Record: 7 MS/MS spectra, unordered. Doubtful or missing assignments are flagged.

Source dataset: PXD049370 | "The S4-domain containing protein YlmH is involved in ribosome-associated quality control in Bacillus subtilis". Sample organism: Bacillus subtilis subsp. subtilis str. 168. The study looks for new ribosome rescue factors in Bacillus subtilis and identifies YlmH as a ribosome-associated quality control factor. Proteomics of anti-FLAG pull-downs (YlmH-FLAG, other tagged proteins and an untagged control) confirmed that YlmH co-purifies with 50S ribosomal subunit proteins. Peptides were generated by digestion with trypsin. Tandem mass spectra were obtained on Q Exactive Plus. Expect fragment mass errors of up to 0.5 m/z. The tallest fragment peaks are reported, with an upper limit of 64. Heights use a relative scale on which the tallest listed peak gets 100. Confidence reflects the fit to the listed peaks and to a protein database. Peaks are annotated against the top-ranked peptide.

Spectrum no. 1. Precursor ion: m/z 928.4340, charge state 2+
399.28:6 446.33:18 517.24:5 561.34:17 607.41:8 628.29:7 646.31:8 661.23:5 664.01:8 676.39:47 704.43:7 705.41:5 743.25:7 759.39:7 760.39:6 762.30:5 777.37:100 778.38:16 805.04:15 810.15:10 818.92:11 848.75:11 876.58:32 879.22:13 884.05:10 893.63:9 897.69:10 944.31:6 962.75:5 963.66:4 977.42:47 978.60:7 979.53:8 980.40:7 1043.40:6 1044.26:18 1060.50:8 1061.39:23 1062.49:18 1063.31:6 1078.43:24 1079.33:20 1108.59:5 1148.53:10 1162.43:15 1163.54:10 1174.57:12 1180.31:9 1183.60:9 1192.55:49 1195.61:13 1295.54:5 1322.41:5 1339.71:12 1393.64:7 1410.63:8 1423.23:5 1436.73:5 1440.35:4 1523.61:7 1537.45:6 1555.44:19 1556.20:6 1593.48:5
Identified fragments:
- 446.33: y4
- 561.34: y5 +D
- 676.39: y6 +N[+0.9840]
- 777.37: y7 +T
- 876.58: y8 +V
- 977.42: y9 +T
- 1078.43: y10 +T
- 1192.55: y11 +N
- 1339.71: y12 +F
- 517.24: b5
- 664.01: b6 +F
- 879.22: b8 +NT
- 1180.31: b11 +TVT
- 1295.54: b12 +N[+0.9840]
- 1410.63: b13 +D
- 1523.61: b14 +L
- 759.39: y7-H2O
- 1060.50: y10-H2O
- 1174.57: y11-H2O
- 818.92: y15-H2O++
- 399.28: b4-NH3
- 646.31: b6-H2O
- 1162.43: b11-H2O
- 1393.64: b13-NH3
- 1061.39: b10-H2O or y10-NH3
- 978.60: y9 isotope
- 1079.33: y10 isotope
First choice: NSVDTFNTTVTN[+0.9840]DLGEK - 99%
Bond coverage: 10 of 16
From protein: Methyl-accepting chemotaxis protein McpB (mcpB, P39215)
Position in protein: 54-70

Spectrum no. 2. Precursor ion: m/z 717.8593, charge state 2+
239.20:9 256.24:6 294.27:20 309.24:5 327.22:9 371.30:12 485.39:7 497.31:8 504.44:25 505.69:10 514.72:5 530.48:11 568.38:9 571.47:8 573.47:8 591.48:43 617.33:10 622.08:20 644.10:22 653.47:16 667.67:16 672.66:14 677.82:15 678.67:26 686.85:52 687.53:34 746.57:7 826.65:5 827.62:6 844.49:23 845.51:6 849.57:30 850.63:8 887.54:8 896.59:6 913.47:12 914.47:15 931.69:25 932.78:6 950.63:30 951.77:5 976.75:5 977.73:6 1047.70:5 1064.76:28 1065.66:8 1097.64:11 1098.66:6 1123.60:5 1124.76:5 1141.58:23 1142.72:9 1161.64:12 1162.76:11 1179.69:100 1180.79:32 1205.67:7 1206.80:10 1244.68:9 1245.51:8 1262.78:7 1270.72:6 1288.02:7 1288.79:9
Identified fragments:
- 294.27: y2 +FK
- 504.44: y4 +PI
- 591.48: y5 +S
- 849.57: y7 +EE
- 950.63: y8 +T
- 1064.76: y9 +N
- 1179.69: y10 +D
- 256.24: b2 +[+26.0157]-TK
- 371.30: b3 +D
- 485.39: b4 +N
- 844.49: b7 +TEE
- 1141.58: b10 +SPI
- 571.47: b10++
- 1288.79: b11 +F
- 573.47: y5-H2O
- 1047.70: y9-NH3
- 1161.64: y10-H2O
- 239.20: b2-NH3
- 568.38: b5-H2O
- 913.47: b8-H2O
- 914.47: b8-NH3
- 1123.60: b10-H2O
- 1124.76: b10-NH3
- 1270.72: b11-H2O
- 845.51: b7 isotope
- 850.63: y7 isotope
- 951.77: y8 isotope
- 1065.66: y9 isotope
- 1142.72: b10 isotope
- 1180.79: y10 isotope
First choice: [+26.0157]-TKDNTEESPIFK - 45%

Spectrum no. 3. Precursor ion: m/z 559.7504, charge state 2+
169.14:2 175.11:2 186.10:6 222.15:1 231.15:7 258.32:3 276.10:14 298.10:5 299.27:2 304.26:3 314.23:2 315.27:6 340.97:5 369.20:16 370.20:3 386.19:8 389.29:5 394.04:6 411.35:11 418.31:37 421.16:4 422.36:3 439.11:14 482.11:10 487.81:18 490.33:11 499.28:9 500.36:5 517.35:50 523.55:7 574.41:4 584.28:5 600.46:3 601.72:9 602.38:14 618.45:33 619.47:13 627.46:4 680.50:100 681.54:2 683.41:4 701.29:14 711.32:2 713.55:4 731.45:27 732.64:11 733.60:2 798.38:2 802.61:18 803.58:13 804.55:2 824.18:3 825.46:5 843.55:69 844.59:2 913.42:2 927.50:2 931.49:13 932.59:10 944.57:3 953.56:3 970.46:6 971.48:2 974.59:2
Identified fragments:
- 175.11: y1 +R
- 304.26: y2 +Q[+0.9840]
- 418.31: y3 +N
- 517.35: y4 +V
- 680.50: y5 +Y
- 843.55: y6 +Y
- 487.81: y7++ +M
- 276.10: b3 +SGM
- 439.11: b4 +Y
- 602.38: b5 +Y
- 701.29: b6 +V
- 944.57: b8 +NQ[+0.9840]
- 825.46: y6-H2O
- 258.32: b3-H2O
- 421.16: b4-H2O
- 584.28: b5-H2O
- 683.41: b6-H2O
- 798.38: b7-NH3
- 927.50: b8-NH3
- 411.35: a4
- 681.54: y5 isotope
- 844.59: y6 isotope
First choice: SGMYYVNQ[+0.9840]R - 98%
Bond coverage: 7 of 8
From protein: Small ribosomal subunit protein uS2 (rpsB, P21464)
Position in protein: 87-95

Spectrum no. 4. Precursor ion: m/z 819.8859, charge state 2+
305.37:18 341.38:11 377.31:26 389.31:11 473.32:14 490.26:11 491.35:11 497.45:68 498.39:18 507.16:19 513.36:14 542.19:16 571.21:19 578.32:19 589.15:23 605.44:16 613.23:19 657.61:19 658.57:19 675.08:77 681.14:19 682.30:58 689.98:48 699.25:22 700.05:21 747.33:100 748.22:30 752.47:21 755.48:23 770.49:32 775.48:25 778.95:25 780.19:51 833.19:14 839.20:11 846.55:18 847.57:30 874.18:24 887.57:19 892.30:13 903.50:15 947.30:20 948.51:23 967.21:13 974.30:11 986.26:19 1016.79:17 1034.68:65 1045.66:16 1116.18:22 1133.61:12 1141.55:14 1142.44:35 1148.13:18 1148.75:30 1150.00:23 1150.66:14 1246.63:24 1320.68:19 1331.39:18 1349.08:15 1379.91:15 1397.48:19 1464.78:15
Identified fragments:
- 377.31: y3 +SDR
- 490.26: y4 +L
- 747.33: y6 +EQ
- 846.55: y7 +V
- 1034.68: y9 +ST
- 1148.75: y10 +N
- 699.25: y12++ +TM[+15.9949]
- 491.35: b4
- 605.44: b5 +N
- 1464.78: b13
- 689.98: y12-H2O++
- 775.48: b7-H2O
- 473.32: b4-H2O or y4-NH3
- 748.22: y6 isotope
First choice: LQ[+0.9840]TM[+15.9949]NSTVEQLSDR - 65%; else LQTM[+15.9949]N[+0.9840]STVEQLSDR - 25%
From protein: Methyl-accepting chemotaxis protein McpB (mcpB, P39215)
Position in protein: 586-599

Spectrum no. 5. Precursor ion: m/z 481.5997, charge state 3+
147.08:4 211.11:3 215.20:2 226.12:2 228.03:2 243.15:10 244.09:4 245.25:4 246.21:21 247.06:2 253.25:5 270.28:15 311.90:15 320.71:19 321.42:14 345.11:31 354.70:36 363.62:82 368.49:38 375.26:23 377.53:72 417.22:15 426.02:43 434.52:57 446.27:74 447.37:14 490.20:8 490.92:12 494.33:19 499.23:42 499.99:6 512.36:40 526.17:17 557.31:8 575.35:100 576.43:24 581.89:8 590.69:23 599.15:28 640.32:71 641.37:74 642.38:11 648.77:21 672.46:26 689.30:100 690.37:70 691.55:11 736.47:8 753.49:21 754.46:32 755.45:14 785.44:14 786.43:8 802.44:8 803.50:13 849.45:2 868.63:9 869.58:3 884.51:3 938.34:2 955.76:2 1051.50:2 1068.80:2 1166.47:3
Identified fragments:
- 147.08: y1 +K
- 246.21: y2 +V
- 375.26: y3 +E
- 446.27: y4 +A
- 575.35: y5 +E
- 689.30: y6 +N
- 345.11: y6++
- 802.44: y7 +L
- 270.28: b2 +LR
- 512.36: b4 +LE
- 641.37: b5 +Q[+0.9840]
- 321.42: b5++
- 754.46: b6 +L
- 377.53: b6++
- 868.63: b7 +N
- 434.52: b7++
- 499.23: b8++ +E
- 599.15: b10++ +AE
- 648.77: b11++ +V
- 557.31: y5-H2O
- 785.44: y7-NH3
- 253.25: b2-NH3
- 494.33: b4-H2O
- 736.47: b6-H2O
- 490.20: b8-H2O++
- 1051.50: b9-NH3
- 447.37: y4 isotope
- 576.43: y5 isotope
- 642.38: b5 isotope
- 755.45: b6 isotope
- 786.43: y7-NH3 isotope
- 869.58: b7 isotope
First choice: LRLEQ[+0.9840]LNEAEVK - 65%; else LRLEQLN[+0.9840]EAEVK - 30%
From protein: Repressor Rok (rok, O34857)
Position in protein: 10-21

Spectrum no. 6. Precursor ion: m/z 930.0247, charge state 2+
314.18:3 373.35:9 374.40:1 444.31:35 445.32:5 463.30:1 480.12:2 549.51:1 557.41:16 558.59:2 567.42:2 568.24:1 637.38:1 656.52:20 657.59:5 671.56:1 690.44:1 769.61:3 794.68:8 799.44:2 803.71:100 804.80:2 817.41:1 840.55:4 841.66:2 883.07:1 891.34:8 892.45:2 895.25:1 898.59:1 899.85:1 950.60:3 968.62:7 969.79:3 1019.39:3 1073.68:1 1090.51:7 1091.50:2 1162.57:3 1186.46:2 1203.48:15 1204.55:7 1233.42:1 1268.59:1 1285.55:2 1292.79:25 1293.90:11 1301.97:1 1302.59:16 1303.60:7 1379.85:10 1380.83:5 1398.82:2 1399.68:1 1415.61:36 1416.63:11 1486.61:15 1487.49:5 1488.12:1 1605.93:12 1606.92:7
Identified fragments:
- 373.35: y3 +PTR
- 444.31: y4 +A
- 557.41: y5 +I
- 656.52: y6 +V
- 769.61: y7 +I
- 840.55: y8 +A
- 968.62: y9 +Q
- 1292.79: y12 +PNI
- 1379.85: y13 +S
- 1605.93: y15 +PE
- 803.71: y15++
- 567.42: b5
- 891.34: b8 +PNI
- 1019.39: b9 +Q
- 1090.51: b10 +A
- 1203.48: b11 +I
- 1302.59: b12 +V
- 1415.61: b13 +I
- 1486.61: b14 +A
- 950.60: y9-H2O
- 794.68: y15-H2O++
- 1186.46: b11-NH3
- 1285.55: b12-NH3
- 374.40: y3 isotope
- 445.32: y4 isotope
- 558.59: y5 isotope
- 657.59: y6 isotope
- 841.66: y8 isotope
- 892.45: b8 isotope
- 969.79: y9 isotope
- 1091.50: b10 isotope
- 1204.55: b11 isotope
- 1293.90: y12 isotope
- 1303.60: b12 isotope
- 1380.83: y13 isotope
- 1416.63: b13 isotope
- 1487.49: b14 isotope
- 1606.92: y15 isotope
First choice: [+26.0157]-INPESPNIQAIVIAPTR - 90%
Bond coverage: 10 of 16
From protein: DEAD-box ATP-dependent RNA helicase CshA (cshA, P96614)
Position in protein: 65-81

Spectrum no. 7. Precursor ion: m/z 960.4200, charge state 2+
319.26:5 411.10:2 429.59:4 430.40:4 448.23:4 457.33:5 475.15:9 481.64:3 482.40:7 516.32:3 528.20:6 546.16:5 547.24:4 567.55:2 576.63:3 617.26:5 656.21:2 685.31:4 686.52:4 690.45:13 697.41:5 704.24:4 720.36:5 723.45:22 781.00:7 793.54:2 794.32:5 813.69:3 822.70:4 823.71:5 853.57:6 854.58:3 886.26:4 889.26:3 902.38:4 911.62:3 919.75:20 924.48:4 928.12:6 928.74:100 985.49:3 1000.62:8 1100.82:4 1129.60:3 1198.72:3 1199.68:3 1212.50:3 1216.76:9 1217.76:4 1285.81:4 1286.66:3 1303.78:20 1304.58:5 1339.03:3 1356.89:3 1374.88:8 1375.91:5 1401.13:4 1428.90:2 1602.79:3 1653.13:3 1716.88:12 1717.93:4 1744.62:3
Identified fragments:
- 319.26: y3 +DGK
- 448.23: y4 +E
- 576.63: y5 +K
- 690.45: y6 +N
- 853.57: y7 +Y
- 1000.62: y8 +F
- 1129.60: y9 +E
- 1216.76: y10 +S
- 1303.78: y11 +S
- 1374.88: y12 +A
- 723.45: y13++ +A
- 781.00: y14++ +D
- 475.15: b4
- 546.16: b5 +A
- 617.26: b6 +A
- 704.24: b7 +S
- 1716.88: b15
- 1198.72: y10-H2O
- 1285.81: y11-H2O
- 1356.89: y12-H2O
- 1428.90: y13-NH3
- 457.33: b4-H2O
- 528.20: b5-H2O
- 902.38: b9-H2O
- 1212.50: b11-H2O
- 1217.76: y10 isotope
- 1304.58: y11 isotope
- 1375.91: y12 isotope
- 1717.93: b15 isotope
First choice: [+27.9949]-LAM[+15.9949]DAASSEFYNKEDGK - 85%
Bond coverage: 13 of 16
From protein: Enolase (eno, P37869)
Position in protein: 239-255